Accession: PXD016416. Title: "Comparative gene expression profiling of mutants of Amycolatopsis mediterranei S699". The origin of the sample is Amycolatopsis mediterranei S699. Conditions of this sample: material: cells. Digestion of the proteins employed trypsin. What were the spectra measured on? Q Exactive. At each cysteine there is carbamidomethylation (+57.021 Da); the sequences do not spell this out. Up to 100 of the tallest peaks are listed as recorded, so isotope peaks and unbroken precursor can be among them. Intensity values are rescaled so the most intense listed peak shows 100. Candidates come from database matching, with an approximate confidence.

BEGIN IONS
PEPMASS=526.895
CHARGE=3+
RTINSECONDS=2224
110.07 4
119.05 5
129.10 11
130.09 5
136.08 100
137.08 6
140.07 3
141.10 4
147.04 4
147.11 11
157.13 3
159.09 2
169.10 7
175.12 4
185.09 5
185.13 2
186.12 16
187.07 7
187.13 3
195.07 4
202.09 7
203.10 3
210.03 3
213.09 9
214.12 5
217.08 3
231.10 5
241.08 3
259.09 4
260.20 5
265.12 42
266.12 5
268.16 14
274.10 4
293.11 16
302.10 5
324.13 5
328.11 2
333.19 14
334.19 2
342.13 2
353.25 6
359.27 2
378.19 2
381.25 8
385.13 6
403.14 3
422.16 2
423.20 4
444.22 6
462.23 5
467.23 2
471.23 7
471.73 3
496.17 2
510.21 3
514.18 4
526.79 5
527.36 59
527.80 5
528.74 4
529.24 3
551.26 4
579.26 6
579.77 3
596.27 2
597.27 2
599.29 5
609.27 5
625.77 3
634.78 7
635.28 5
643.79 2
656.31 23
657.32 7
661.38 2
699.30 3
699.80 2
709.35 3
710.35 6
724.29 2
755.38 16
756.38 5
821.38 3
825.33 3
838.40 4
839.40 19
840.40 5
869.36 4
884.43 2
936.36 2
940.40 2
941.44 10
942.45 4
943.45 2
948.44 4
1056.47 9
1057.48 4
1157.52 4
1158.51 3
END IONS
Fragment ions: 147.11 (y1 +K), 333.19 (y2 +W), 462.23 (y3 +E), 599.29 (y4 +H), 656.31 (y5 +G), 755.38 (y6 +V), 378.19 (y6++), 884.43 (y7 +E), 941.44 (y8 +G), 471.23 (y8++), 1056.47 (y9 +D), 528.74 (y9++), 1157.52 (y10 +T), 579.26 (y10++), 643.79 (y11++ +E), 293.11 (b2 +YE), 422.16 (b3 +E), 129.10 (y1-H2O), 130.09 (y1-NH3), 444.22 (y3-H2O), 634.78 (y11-H2O++), 699.30 (y12-H2O++), 265.12 (a2), 187.07 (internal GE), 203.10 (internal ET-CO), 213.09 (internal ET-H2O), 217.08 (internal TD), 231.10 (internal ET), 241.08 (internal EE-H2O), 259.09 (internal EE), 274.10 (internal TDG), 302.10 (internal DGE), 324.13 (internal GHE), 403.14 (internal ETDG), 423.20 (internal EVGH), 510.21 (internal GHEW), 110.07 (H immonium), 136.08 (Y immonium), 159.09 (W immonium), 137.08 (Y immonium isotope), 266.12 (a2 isotope), 334.19 (y2 isotope), 471.73 (y8++ isotope), 529.24 (y9++ isotope), 579.77 (y10++ isotope), 635.28 (y11-H2O++ isotope), 657.32 (y5 isotope), 699.80 (y12-H2O++ isotope), 756.38 (y6 isotope), 942.45 (y8 isotope), 943.45 (y8 2nd isotope), 1057.48 (y9 isotope)
Sequences that fit:
1) YEETDGEVGHEWK: near certain
Mods: none; Formula: C69H95N17O26; Matched intensity: 60%; Backbone bonds with an ion: 11 of 12; Species: Amycolatopsis mediterranei; Neutral mass: 1577.663 Da